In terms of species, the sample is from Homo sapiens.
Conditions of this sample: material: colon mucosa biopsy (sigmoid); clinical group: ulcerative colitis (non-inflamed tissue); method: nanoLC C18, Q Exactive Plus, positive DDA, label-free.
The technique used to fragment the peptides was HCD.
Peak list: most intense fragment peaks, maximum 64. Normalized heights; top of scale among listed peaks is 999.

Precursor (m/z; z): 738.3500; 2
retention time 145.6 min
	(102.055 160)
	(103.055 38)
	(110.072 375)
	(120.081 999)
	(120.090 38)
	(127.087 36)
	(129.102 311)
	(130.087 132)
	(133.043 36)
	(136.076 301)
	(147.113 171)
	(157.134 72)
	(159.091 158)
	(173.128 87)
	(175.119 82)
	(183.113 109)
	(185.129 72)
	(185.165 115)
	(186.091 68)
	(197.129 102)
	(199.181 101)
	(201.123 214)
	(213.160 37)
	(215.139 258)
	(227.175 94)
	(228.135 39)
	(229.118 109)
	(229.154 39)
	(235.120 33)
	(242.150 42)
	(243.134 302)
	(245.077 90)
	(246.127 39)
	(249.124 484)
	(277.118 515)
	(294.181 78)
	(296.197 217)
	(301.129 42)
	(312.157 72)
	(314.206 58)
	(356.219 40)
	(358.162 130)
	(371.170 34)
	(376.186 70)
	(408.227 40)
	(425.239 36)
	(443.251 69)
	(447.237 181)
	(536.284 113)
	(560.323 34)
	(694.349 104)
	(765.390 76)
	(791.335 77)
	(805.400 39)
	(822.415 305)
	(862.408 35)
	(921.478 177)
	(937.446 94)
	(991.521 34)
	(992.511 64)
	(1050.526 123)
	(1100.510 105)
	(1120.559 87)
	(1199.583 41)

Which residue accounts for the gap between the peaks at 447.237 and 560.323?
Observed difference: 113.086. Matching residue: leucine or isoleucine (L/I). Residue mass: 113.084.

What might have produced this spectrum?
1) FEVYDDFLHYK (confidence 99%)

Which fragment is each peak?
147.113	y1 +K
447.237	y3 +HY
560.323	y4 +L
822.415	y6 +DF
937.446	y7 +D
1100.510	y8 +Y
1199.583	y9 +V
277.118	b2 +FE
376.186	b3 +V
129.102	y1-H2O
130.087	y1-NH3
805.400	y6-NH3
249.124	a2
201.123	int. EV-CO
229.118	int. EV
301.129	int. HY
102.055	immonium E
110.072	immonium H
120.081	immonium F
136.076	immonium Y

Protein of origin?
Dipeptidyl peptidase 1 (CTSC, P53634), residues 374 to 384.

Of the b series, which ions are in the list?
b2 and b3.